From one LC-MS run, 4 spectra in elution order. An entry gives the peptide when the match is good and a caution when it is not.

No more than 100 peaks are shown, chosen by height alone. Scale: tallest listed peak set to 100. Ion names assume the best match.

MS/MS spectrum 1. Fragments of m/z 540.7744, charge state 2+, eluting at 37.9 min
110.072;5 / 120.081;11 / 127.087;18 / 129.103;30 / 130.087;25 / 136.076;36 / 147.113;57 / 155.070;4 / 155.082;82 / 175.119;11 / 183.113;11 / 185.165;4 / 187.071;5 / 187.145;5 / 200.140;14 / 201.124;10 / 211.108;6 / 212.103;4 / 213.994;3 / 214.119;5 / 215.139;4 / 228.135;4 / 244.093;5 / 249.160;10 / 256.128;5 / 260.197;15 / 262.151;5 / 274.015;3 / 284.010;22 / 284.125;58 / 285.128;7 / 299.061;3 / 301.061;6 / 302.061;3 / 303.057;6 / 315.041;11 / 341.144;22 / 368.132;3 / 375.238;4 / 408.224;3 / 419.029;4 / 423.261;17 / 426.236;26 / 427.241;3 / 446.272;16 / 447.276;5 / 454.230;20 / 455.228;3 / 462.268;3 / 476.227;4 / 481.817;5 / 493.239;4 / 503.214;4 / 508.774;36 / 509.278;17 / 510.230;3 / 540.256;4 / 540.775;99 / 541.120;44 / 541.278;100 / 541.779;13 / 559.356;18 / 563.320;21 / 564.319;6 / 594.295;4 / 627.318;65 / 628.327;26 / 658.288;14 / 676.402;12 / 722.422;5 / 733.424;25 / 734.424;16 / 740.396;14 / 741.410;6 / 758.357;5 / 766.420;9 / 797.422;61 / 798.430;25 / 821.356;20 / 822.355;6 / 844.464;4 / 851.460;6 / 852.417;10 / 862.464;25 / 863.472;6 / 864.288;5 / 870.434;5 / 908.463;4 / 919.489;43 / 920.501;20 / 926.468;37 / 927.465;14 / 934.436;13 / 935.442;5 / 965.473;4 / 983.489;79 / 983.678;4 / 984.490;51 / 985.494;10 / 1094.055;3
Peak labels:
147.113 y1 +K
260.197 y2 +I
423.261 y3 +Y
627.318 y5 +GM(+15.99)
740.396 y6 +L
797.422 y7 +G
926.468 y8 +E
983.489 y9 +G
155.082 b2 +PG
284.125 b3 +E
341.144 b4 +G
454.230 b5 +L
658.288 b7 +GM(+15.99)
821.356 b8 +Y
934.436 b9 +I
129.103 y1-H2O
130.087 y1-NH3
563.320 y5-CH4SO
676.402 y6-CH4SO
733.424 y7-CH4SO
862.464 y8-CH4SO
908.463 y8-H2O
455.228 y8-NH3++
919.489 y9-CH4SO
965.473 y9-H2O
493.239 b6-H2O
870.434 b9-CH4SO
127.087 a2
256.128 a3
426.236 a5
508.774 p-CH4SO++
540.775 p++
187.071 internal GE
228.135 internal GLG
244.093 internal GEG
136.076 immonium Y
285.128 b3 isotope
427.241 a5 isotope
509.278 p-CH4SO++ isotope
541.278 p++ isotope
541.779 p++ 2nd isotope
564.319 y5-CH4SO isotope
628.327 y5 isotope
734.424 y7-CH4SO isotope
798.430 y7 isotope
822.355 b8 isotope
863.472 y8-CH4SO isotope
927.465 y8 isotope
935.442 b9 isotope
984.490 y9 isotope
985.494 y9 2nd isotope
Putative IDs:
1. PGEGLGM(+15.99)YIK, very high
Monoisotopic mass: 1079.5321 Da; Error: +2.0 ppm; Bond coverage: 8 of 9; Neutral mass: 1079.534 Da

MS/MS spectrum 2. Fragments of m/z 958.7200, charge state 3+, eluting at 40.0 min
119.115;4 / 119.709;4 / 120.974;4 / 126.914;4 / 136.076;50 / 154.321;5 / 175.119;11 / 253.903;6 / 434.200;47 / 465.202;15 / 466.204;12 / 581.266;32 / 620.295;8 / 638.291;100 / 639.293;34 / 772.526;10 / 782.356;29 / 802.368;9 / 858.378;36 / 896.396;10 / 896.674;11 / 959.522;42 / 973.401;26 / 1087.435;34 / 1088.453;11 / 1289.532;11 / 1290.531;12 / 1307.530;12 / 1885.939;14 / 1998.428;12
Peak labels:
175.119 y1 +R
434.200 y4 +GSD
581.266 y5 +F
638.291 y6 +G
858.378 y8 +GY
973.401 y9 +D
1087.435 y10 +N
1307.530 y12 +GY
782.356 b8
896.396 b10 +GG
1289.532 b13 +YDD
136.076 immonium Y
639.293 y6 isotope
1290.531 b13 isotope
Putative IDs:
1. RGAYGGGYGGYDDYN(+0.98)GYNDGYGFGSDR, low
2. RGAYGGGYGGYDDYNGYNDGYGFGSDR via the M+1 peak, low
Deamidation and a 13C precursor both add about 1 Da.
Neutral mass: 2873.138 Da

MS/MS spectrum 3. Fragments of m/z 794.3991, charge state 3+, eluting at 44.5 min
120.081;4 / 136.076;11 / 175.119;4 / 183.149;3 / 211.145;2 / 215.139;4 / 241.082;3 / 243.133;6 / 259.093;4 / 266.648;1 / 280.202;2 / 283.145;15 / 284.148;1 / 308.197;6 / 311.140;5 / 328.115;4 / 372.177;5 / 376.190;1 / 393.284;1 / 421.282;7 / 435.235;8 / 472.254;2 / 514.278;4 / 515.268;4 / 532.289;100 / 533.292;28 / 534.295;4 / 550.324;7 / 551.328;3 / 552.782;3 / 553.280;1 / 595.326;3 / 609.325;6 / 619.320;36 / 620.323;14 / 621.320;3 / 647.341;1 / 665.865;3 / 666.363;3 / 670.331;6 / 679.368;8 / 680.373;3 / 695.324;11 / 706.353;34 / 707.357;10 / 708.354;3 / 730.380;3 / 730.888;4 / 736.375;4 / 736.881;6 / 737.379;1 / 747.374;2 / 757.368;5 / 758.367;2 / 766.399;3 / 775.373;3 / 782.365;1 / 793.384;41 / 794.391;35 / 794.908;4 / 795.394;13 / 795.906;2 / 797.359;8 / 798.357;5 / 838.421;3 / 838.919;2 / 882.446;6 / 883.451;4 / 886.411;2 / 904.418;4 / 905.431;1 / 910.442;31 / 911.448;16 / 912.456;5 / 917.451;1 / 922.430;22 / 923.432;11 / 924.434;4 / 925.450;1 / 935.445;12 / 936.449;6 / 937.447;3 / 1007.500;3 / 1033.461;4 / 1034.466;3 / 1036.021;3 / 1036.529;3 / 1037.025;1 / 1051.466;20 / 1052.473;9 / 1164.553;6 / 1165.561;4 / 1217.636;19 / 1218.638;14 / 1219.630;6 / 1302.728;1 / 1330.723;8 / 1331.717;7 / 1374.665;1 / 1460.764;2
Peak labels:
175.119 y1 +R
435.235 y3 +PY
532.289 y4 +P
266.648 y4++
619.320 y5 +S
706.353 y6 +S
922.430 y8 +ES
1051.466 y9 +E
1164.553 y10 +I
736.375 y13++ +PPI
1036.021 y18++
311.140 b2 +YF
797.359 b6
910.442 b7 +I
1007.500 b8 +P
552.782 b9++ +P
1217.636 b10 +I
609.325 b10++
1330.723 b11 +I
665.865 b11++
730.380 b12++ +E
838.421 b14++ +ES
925.450 b16++ +SS
514.278 y4-H2O
515.268 y4-NH3
775.373 y7-H2O
904.418 y8-H2O
1033.461 y9-H2O
283.145 a2
882.446 a7
1302.728 a11
183.149 internal IP-CO
211.145 internal IP
215.139 internal IE-CO
241.082 internal EE-H2O
243.133 internal IE
259.093 internal EE
308.197 internal IPP
372.177 internal IEE
421.282 internal IPPI
550.324 internal PPIIE
679.368 internal PPIIEE
120.081 immonium F
136.076 immonium Y
284.148 a2 isotope
533.292 y4 isotope
534.295 y4 2nd isotope
551.328 internal PPIIE isotope
553.280 b9++ isotope
620.323 y5 isotope
621.320 y5 2nd isotope
666.363 b11++ isotope
680.373 internal PPIIEE isotope
707.357 y6 isotope
730.888 b12++ isotope
736.881 y13++ isotope
737.379 y13++ 2nd isotope
798.357 b6 isotope
838.919 b14++ isotope
883.451 a7 isotope
911.448 b7 isotope
912.456 b7 2nd isotope
923.432 y8 isotope
924.434 y8 2nd isotope
1034.466 y9-H2O isotope
1036.529 y18++ isotope
1037.025 y18++ 2nd isotope
1052.473 y9 isotope
1165.561 y10 isotope
1218.638 b10 isotope
1331.717 b11 isotope
Putative IDs:
1. YFSNERIPPIIEESSSPPYR, very high
Monoisotopic mass: 2380.1699 Da; Error: +2.3 ppm; Bond coverage: 13 of 19; Neutral mass: 2380.175 Da

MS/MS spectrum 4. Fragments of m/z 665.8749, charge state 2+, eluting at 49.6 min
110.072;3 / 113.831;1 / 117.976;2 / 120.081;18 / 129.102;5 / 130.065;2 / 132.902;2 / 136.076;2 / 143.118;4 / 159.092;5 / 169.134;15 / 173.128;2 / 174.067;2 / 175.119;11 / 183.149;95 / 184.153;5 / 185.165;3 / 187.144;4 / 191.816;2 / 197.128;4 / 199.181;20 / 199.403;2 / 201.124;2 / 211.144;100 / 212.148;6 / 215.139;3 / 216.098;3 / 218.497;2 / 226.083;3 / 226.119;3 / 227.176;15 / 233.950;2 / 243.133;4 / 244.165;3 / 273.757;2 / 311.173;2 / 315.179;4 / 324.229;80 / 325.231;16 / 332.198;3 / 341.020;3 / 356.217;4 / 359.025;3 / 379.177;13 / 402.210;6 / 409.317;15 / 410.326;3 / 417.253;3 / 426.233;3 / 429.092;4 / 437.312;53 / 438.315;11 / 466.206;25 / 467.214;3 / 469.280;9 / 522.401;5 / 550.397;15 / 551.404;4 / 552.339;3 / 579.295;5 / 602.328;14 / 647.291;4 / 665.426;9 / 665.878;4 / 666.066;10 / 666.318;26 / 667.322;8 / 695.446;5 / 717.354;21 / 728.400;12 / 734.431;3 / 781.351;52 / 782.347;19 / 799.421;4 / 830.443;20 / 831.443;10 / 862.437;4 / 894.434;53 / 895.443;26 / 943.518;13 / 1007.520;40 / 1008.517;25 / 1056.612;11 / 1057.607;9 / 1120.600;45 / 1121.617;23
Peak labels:
175.119 y1 +R
379.177 y3 +GM(+15.99)
466.206 y4 +S
579.295 y5 +L
781.351 y7 +DS
894.434 y8 +L
1007.520 y9 +L
1120.600 y10 +I
211.144 b2 +PI
324.229 b3 +I
437.312 b4 +L
550.397 b5 +L
315.179 y3-CH4SO
402.210 y4-CH4SO
602.328 y6-CH4SO
717.354 y7-CH4SO
830.443 y8-CH4SO
943.518 y9-CH4SO
1056.612 y10-CH4SO
183.149 a2
409.317 a4
522.401 a5
665.878 p++
173.128 internal SL-CO
199.181 internal II-CO
201.124 internal SL
227.176 internal II
184.153 a2 isotope
212.148 b2 isotope
325.231 b3 isotope
438.315 b4 isotope
467.214 y4 isotope
551.404 b5 isotope
782.347 y7 isotope
831.443 y8-CH4SO isotope
895.443 y8 isotope
1008.517 y9 isotope
1057.607 y10-CH4SO isotope
Putative IDs:
1. PIILLDSLSGM(+15.99)R, very high
Monoisotopic mass: 1329.7326 Da; Error: +2.0 ppm; Bond coverage: 8 of 11; Neutral mass: 1329.735 Da

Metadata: The analysed material came from Homo sapiens. Peptides were generated by digestion with trypsin. Which fragmentation method? HCD.